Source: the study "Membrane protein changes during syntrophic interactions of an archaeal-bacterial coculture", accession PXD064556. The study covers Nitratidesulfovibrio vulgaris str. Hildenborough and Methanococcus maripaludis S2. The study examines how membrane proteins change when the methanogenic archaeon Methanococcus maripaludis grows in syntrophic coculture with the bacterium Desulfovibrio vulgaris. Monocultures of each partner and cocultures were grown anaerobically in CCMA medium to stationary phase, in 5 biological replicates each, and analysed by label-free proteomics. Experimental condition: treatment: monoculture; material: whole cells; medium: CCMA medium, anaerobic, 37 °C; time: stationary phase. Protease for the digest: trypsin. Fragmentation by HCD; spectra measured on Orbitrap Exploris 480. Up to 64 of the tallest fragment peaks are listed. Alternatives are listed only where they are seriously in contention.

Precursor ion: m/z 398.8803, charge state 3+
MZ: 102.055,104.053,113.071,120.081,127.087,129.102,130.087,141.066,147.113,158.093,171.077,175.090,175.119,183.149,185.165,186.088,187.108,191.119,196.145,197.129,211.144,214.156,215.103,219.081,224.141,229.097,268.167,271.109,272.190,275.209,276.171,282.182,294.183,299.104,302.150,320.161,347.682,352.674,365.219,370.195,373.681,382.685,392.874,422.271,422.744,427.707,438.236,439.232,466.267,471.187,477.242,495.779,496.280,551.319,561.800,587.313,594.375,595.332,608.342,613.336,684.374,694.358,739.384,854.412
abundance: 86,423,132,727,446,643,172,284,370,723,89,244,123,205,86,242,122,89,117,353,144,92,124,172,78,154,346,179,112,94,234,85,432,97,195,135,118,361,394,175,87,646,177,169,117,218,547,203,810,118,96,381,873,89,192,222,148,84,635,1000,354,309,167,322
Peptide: QLVDMGEFKK (prob. 99%)
Modified residues: none
Mass error: +6.4 ppm
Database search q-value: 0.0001
Source protein: Probable tRNA pseudouridine synthase D 2 (truD2, Q6LZL0)
Position in protein: 218-227
Species: Methanococcus maripaludis
What each peak is:
| m/z | ion |
|---|---|
| 102.055 | immonium E |
| 104.053 | immonium M |
| 120.081 | immonium F |
| 129.102 | y1-H2O+ |
| 130.087 | y1-NH3+ |
| 147.113 | y1+ |
| 214.156 | a2+ |
| 224.141 | b2-H2O+ |
| 275.209 | y2+ |
| 370.195 | y6++ |
| 392.874 | parent-H2O+++ |
| 422.271 | y3+ |
| 427.707 | y7++ |
| 438.236 | b4-H2O+ |
| 477.242 | y8++ |
| 551.319 | y4+ |
| 608.342 | y5+ |
| 739.384 | y6+ |
| 854.412 | y7+ |
Further peaks fit a co-eluting peptide: NAFTAFK (2+), giving b2+ 186.088, y2+ 294.183, y3+ 365.219, y4+ 466.267, y5+ 613.336, y6+ 684.374